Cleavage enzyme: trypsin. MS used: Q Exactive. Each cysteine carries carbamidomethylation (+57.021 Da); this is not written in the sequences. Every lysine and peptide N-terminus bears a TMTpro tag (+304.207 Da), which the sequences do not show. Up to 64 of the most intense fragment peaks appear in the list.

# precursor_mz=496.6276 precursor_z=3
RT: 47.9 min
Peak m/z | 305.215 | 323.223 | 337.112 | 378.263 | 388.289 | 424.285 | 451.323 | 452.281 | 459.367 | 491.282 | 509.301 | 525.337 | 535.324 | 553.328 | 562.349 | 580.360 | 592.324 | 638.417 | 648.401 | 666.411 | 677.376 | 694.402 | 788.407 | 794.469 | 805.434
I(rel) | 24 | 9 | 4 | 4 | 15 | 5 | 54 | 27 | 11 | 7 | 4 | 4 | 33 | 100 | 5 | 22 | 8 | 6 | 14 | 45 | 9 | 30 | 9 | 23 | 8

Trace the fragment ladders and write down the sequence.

Charge 3+ and m/z 496.6276 put the neutral mass of the precursor at 1486.861 Da.

y ladder, read from the C-terminal end, beginning with water plus a proton (19.018):
y1 451.323: +432.305 = K(+304.21)
y2 580.360: +129.037 = E
y3 694.402: +114.042 = N
How far from the last y ion to MH+? 793.47 = an unassigned stretch

b series, reading in from the N-terminus, initial value a proton (1.007):
b1 452.281: +451.274 = F with the terminal +304.21
b2 553.328: +101.047 = T
b3 666.411: +113.083 = L/I
b4 794.469: +128.058 = Q
MH+ - H2O - last b ion: 675.39 = an unassigned stretch

Answer: the peptide is FTIQNEK, with calculated mass 1486.864 Da. The ladders do not distinguish L from I.

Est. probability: 0.99
Matched peaks: [(553.328, "b2"), (451.323, "y1"), (666.411, "b3"), (694.402, "y3"), (452.281, "b1"), (305.215, "tag ion"), (794.469, "b4"), (580.360, "y2"), (648.401, "b3-H2O"), (677.376, "y3-NH3"), (805.434, "y4-NH3"), (638.417, "a3"), (562.349, "y2-H2O"), (424.285, "a1"), (525.337, "a2")]